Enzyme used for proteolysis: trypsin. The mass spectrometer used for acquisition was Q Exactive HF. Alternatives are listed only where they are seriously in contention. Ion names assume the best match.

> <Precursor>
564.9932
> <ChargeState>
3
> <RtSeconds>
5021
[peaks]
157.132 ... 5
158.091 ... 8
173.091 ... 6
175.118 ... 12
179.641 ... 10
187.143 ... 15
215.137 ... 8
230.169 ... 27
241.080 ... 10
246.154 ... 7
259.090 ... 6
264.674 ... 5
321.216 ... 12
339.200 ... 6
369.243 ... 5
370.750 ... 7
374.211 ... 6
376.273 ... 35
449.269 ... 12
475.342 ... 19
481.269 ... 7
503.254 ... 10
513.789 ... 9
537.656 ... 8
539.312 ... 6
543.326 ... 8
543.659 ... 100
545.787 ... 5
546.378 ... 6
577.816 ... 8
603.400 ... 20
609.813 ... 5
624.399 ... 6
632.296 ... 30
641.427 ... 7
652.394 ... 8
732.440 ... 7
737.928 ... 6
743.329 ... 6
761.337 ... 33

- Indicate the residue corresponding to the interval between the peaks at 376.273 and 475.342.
  A gap of 99.069 fits valine (V), residue mass 99.068.

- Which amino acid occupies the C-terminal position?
  K (lysine).

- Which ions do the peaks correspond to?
  230.169 [intact tag], 376.273 [y(1)], 475.342 [y(2)], 481.269 [b(6)(2+)], 543.659 [parent-CH4SO(3+)], 545.787 [b(7)(2+)], 546.378 [y(3)], 603.400 [y(4)], 609.813 [b(9)(2+)], 732.440 [y(5)]

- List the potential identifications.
  [+229.1629]-RM[+15.9949]SLVEEGAVK[+229.1629], 99%